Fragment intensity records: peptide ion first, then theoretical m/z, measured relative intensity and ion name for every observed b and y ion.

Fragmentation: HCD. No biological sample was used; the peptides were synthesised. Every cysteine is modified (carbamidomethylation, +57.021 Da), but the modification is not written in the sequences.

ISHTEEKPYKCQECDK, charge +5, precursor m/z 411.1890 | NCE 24
MZ:614.260, int:100, ion:y9^2
MZ:572.252, int:44, ion:y13^3
MZ:409.843, int:42, ion:y9^3
MZ:495.555, int:17, ion:y11^3
MZ:565.734, int:13, ion:y8^2
MZ:422.170, int:13, ion:y3
MZ:147.113, int:10, ion:y1
MZ:551.213, int:7, ion:y4
MZ:484.202, int:6, ion:y7^2
MZ:617.938, int:5, ion:y14^3
MZ:679.272, int:4, ion:y5
MZ:420.155, int:4, ion:y6^2
MZ:839.302, int:4, ion:y6
MZ:538.569, int:4, ion:y12^3
MZ:742.829, int:3, ion:y11^2
MZ:678.308, int:3, ion:y10^2
MZ:967.397, int:3, ion:y7
MZ:452.541, int:3, ion:y10^3
MZ:338.182, int:3, ion:b3
MZ:262.140, int:2, ion:y2
MZ:501.242, int:2, ion:b12^3
MZ:544.256, int:2, ion:b13^3
MZ:697.315, int:2, ion:b6
MZ:169.595, int:1, ion:b3^2
MZ:807.350, int:1, ion:y12^2
MZ:413.209, int:1, ion:b7^2
MZ:597.599, int:1, ion:b14^3
MZ:201.123, int:1, ion:b2
MZ:1130.460, int:1, ion:y8

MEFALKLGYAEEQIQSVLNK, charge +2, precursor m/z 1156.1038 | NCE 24
MZ:1478.749, int:100, ion:y13
MZ:833.459, int:97, ion:b7
MZ:374.240, int:58, ion:y3
MZ:592.280, int:53, ion:b5
MZ:1591.833, int:52, ion:y14
MZ:479.196, int:48, ion:b4
MZ:261.156, int:43, ion:y2
MZ:560.340, int:37, ion:y5
MZ:688.399, int:35, ion:y6
MZ:1258.664, int:35, ion:y11
MZ:860.467, int:32, ion:y15^2
MZ:1053.544, int:30, ion:b9
MZ:1187.627, int:28, ion:y10
MZ:890.480, int:25, ion:b8
MZ:720.375, int:25, ion:b6
MZ:1026.062, int:24, ion:y18^2
MZ:1421.727, int:24, ion:y12
MZ:917.009, int:22, ion:y16^2
MZ:1124.581, int:21, ion:b10
MZ:929.541, int:19, ion:y8
MZ:1623.809, int:17, ion:b14
MZ:1058.584, int:16, ion:y9
MZ:473.308, int:15, ion:y4
MZ:408.159, int:13, ion:b3
MZ:1719.928, int:13, ion:y15
MZ:1751.867, int:10, ion:b15
MZ:952.528, int:9, ion:y17^2
MZ:755.866, int:9, ion:b13^2
MZ:1253.623, int:9, ion:b11
MZ:812.408, int:7, ion:b14^2

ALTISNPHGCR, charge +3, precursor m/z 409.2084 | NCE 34
MZ:626.283, int:100, ion:y5
MZ:827.358, int:93, ion:y7
MZ:313.645, int:51, ion:y5^2
MZ:392.171, int:49, ion:y3
MZ:265.119, int:34, ion:y4^2
MZ:529.230, int:26, ion:y4
MZ:414.182, int:24, ion:y7^2
MZ:185.128, int:23, ion:b2
MZ:740.326, int:19, ion:y6
MZ:175.119, int:17, ion:y1
MZ:470.725, int:8, ion:y8^2
MZ:526.253, int:7, ion:b10^2
MZ:370.666, int:5, ion:y6^2
MZ:940.442, int:5, ion:y8
MZ:286.176, int:3, ion:b3
MZ:335.150, int:2, ion:y2
MZ:521.248, int:2, ion:y9^2

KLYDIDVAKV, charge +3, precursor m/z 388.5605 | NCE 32
MZ:520.277, int:100, ion:b4
MZ:246.181, int:79, ion:y2
MZ:317.218, int:69, ion:y3
MZ:531.314, int:32, ion:y5
MZ:242.186, int:27, ion:b2
MZ:416.287, int:23, ion:y4
MZ:405.250, int:21, ion:b3
MZ:118.086, int:19, ion:y1
MZ:633.361, int:17, ion:b5
MZ:748.388, int:14, ion:b6

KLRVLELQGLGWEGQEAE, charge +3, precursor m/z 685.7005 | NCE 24
MZ:919.002, int:100, ion:b16^2
MZ:148.060, int:96, ion:y1
MZ:854.481, int:65, ion:b15^2
MZ:761.941, int:54, ion:b13^2
MZ:954.521, int:50, ion:b17^2
MZ:219.098, int:49, ion:y2
MZ:697.419, int:25, ion:b12^2
MZ:790.451, int:16, ion:b14^2
MZ:575.869, int:13, ion:b10^2
MZ:490.816, int:10, ion:b8^2
MZ:348.140, int:7, ion:y3
MZ:519.327, int:6, ion:b9^2
MZ:1075.469, int:6, ion:y10
MZ:604.380, int:5, ion:b11^2
MZ:242.186, int:4, ion:b2

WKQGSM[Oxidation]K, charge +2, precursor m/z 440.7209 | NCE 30
MZ:566.260, int:100, ion:y5
MZ:694.355, int:52, ion:y6
MZ:438.202, int:39, ion:y4
MZ:347.681, int:32, ion:y6^2
MZ:147.113, int:30, ion:y1
MZ:315.182, int:25, ion:b2
MZ:443.240, int:17, ion:b3
MZ:294.148, int:11, ion:y2
MZ:294.150, int:11, ion:b5^2
MZ:587.294, int:8, ion:b5
MZ:381.180, int:4, ion:y3

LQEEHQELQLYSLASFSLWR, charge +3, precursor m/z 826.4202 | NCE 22
MZ:866.452, int:100, ion:y7
MZ:795.415, int:93, ion:y6
MZ:624.815, int:58, ion:b10^2
MZ:568.273, int:50, ion:b9^2
MZ:1066.568, int:48, ion:y9
MZ:708.383, int:42, ion:y5
MZ:561.314, int:35, ion:y4
MZ:706.346, int:35, ion:b11^2
MZ:749.862, int:34, ion:b12^2
MZ:841.923, int:32, ion:b14^2
MZ:979.536, int:24, ion:y8
MZ:361.198, int:23, ion:y2
MZ:1229.631, int:20, ion:y10
MZ:1135.538, int:17, ion:b9
MZ:474.282, int:15, ion:y3
MZ:175.119, int:12, ion:y1
MZ:885.439, int:12, ion:b15^2
MZ:806.404, int:12, ion:b13^2
MZ:1248.622, int:12, ion:b10
MZ:1007.479, int:10, ion:b8
MZ:242.150, int:7, ion:b2
MZ:1342.715, int:7, ion:y11
MZ:615.319, int:7, ion:y10^2
MZ:894.395, int:7, ion:b7
MZ:1002.489, int:6, ion:b17^2
MZ:735.891, int:5, ion:y12^2
MZ:504.243, int:3, ion:b8^2
MZ:1411.685, int:2, ion:b11
MZ:490.272, int:2, ion:y8^2
MZ:671.861, int:2, ion:y11^2
MZ:447.701, int:2, ion:b7^2

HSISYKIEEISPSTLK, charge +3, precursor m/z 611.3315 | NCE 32
MZ:632.361, int:100, ion:y6
MZ:147.113, int:86, ion:y1
MZ:1003.531, int:83, ion:y9
MZ:545.329, int:79, ion:y5
MZ:225.098, int:67, ion:b2
MZ:874.488, int:61, ion:y8
MZ:588.278, int:48, ion:b5
MZ:745.445, int:44, ion:y7
MZ:716.373, int:43, ion:b6
MZ:479.753, int:33, ion:b8^2
MZ:1116.615, int:33, ion:y10
MZ:847.964, int:26, ion:y15^2
MZ:425.214, int:26, ion:b4
MZ:415.232, int:24, ion:b7^2
MZ:544.275, int:24, ion:b9^2
MZ:260.197, int:24, ion:y2
MZ:338.182, int:24, ion:b3
MZ:804.448, int:16, ion:y14^2
MZ:361.245, int:10, ion:y3

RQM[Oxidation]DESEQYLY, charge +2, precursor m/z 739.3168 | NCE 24
MZ:592.238, int:100, ion:b9^2
MZ:1183.468, int:47, ion:b9
MZ:1020.405, int:42, ion:b8
MZ:648.780, int:37, ion:b10^2
MZ:510.706, int:29, ion:b8^2
MZ:295.165, int:24, ion:y2
MZ:892.346, int:8, ion:b7
MZ:676.272, int:6, ion:b5
MZ:182.081, int:5, ion:y1
MZ:458.229, int:5, ion:y3
MZ:446.677, int:5, ion:b7^2
MZ:1296.552, int:4, ion:b10
MZ:763.304, int:3, ion:b6
MZ:547.229, int:2, ion:b4
MZ:586.287, int:2, ion:y4
MZ:432.202, int:1, ion:b3
MZ:285.167, int:1, ion:b2
MZ:382.156, int:1, ion:b6^2
MZ:802.362, int:1, ion:y6

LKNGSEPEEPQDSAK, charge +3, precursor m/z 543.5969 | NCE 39
MZ:645.320, int:100, ion:y6
MZ:323.164, int:36, ion:y6^2
MZ:629.325, int:25, ion:b6
MZ:420.209, int:23, ion:y4
MZ:305.182, int:20, ion:y3
MZ:774.363, int:17, ion:y7
MZ:548.267, int:16, ion:y5
MZ:147.113, int:16, ion:y1
MZ:500.733, int:11, ion:y9^2
MZ:903.405, int:11, ion:y8
MZ:855.421, int:9, ion:b8
MZ:1000.458, int:9, ion:y9
MZ:242.186, int:8, ion:b2
MZ:363.693, int:6, ion:b7^2
MZ:758.350, int:4, ion:y14^2
MZ:315.166, int:3, ion:b6^2

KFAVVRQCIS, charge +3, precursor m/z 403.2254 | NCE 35
MZ:106.050, int:100, ion:y1
MZ:415.256, int:36, ion:b7^2
MZ:495.271, int:30, ion:b8^2
MZ:446.276, int:18, ion:b4
MZ:347.208, int:18, ion:b3
MZ:276.171, int:16, ion:b2
MZ:351.227, int:14, ion:b6^2
MZ:545.345, int:4, ion:b5
MZ:989.535, int:4, ion:b8
MZ:219.134, int:3, ion:y2

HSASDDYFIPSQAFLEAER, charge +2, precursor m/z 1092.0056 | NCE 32
MZ:1147.574, int:100, ion:y10
MZ:225.098, int:31, ion:b2
MZ:1036.437, int:24, ion:b9
MZ:923.353, int:23, ion:b8
MZ:1260.658, int:15, ion:y11
MZ:613.221, int:14, ion:b6
MZ:1570.790, int:11, ion:y13
MZ:1407.727, int:10, ion:y12
MZ:776.285, int:10, ion:b7
MZ:175.119, int:9, ion:y1
MZ:375.199, int:9, ion:y3
MZ:498.194, int:9, ion:b5
MZ:296.135, int:6, ion:b3
MZ:1958.913, int:5, ion:y17
MZ:1685.817, int:5, ion:y14
MZ:1050.521, int:4, ion:y9
MZ:383.167, int:4, ion:b4
MZ:617.325, int:3, ion:y5
MZ:835.431, int:3, ion:y7
MZ:1887.876, int:3, ion:y16
MZ:764.394, int:3, ion:y6
MZ:504.241, int:3, ion:y4
MZ:963.489, int:2, ion:y8
MZ:304.162, int:2, ion:y2

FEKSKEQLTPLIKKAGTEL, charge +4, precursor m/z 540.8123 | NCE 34
MZ:132.102, int:100, ion:y1
MZ:546.290, int:51, ion:b9^2
MZ:746.441, int:41, ion:y7
MZ:535.334, int:34, ion:y10^2
MZ:618.346, int:27, ion:y6
MZ:277.118, int:26, ion:b2
MZ:594.817, int:23, ion:b10^2
MZ:859.525, int:15, ion:y8
MZ:628.710, int:15, ion:y17^3
MZ:651.359, int:15, ion:b11^2
MZ:1069.662, int:14, ion:y10
MZ:600.352, int:11, ion:b16^3
MZ:495.766, int:9, ion:b8^2
MZ:1091.573, int:8, ion:b9
MZ:749.383, int:7, ion:b6
MZ:364.529, int:6, ion:b9^3
MZ:620.340, int:6, ion:b5
MZ:677.049, int:6, ion:b18^3
MZ:373.724, int:6, ion:y7^2
MZ:877.441, int:5, ion:b7
MZ:490.251, int:5, ion:y5
MZ:492.245, int:4, ion:b4
MZ:430.266, int:3, ion:y8^2
MZ:439.224, int:3, ion:b7^2

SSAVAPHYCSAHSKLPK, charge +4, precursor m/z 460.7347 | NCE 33
MZ:475.575, int:100, ion:y12^3
MZ:712.859, int:94, ion:y12^2
MZ:244.166, int:91, ion:y2
MZ:664.332, int:57, ion:y11^2
MZ:443.224, int:50, ion:y11^3
MZ:175.071, int:50, ion:b2
MZ:499.254, int:43, ion:y13^3
MZ:595.803, int:33, ion:y10^2
MZ:748.377, int:32, ion:y13^2
MZ:147.113, int:25, ion:y1
MZ:572.377, int:19, ion:y5
MZ:357.250, int:14, ion:y3
MZ:532.277, int:14, ion:y14^3
MZ:1190.599, int:14, ion:y10
MZ:355.221, int:13, ion:y6^2
MZ:555.956, int:13, ion:y15^3
MZ:797.912, int:12, ion:y14^2
MZ:514.271, int:9, ion:y9^2
MZ:709.436, int:8, ion:y6
MZ:246.108, int:8, ion:b3
MZ:1027.535, int:7, ion:y9
MZ:345.177, int:3, ion:b4
MZ:286.692, int:3, ion:y5^2